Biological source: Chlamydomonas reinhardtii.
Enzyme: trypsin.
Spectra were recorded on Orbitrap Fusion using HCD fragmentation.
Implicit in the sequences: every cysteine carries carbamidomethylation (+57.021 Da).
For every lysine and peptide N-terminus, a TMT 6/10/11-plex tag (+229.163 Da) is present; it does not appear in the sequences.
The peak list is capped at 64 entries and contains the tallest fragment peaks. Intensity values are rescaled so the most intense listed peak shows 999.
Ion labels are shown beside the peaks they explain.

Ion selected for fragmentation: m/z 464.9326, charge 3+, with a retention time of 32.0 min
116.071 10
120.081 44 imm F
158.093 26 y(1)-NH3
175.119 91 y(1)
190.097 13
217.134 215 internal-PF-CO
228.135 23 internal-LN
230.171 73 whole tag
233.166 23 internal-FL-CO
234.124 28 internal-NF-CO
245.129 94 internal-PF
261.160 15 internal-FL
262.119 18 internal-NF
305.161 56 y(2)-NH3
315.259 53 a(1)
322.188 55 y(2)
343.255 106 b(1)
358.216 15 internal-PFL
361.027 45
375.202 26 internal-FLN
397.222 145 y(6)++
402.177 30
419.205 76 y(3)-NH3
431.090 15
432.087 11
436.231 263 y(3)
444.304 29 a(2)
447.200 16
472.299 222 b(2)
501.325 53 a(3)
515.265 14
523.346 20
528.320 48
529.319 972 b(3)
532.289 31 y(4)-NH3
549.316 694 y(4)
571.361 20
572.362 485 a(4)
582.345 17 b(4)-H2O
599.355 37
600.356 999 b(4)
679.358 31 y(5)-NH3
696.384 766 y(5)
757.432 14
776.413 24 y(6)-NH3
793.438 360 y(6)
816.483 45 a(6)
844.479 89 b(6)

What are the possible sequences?
LEGAPFLNFR [0.99]

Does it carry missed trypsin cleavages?
None present.

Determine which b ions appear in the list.
b1, b2, b3, b4 and b6.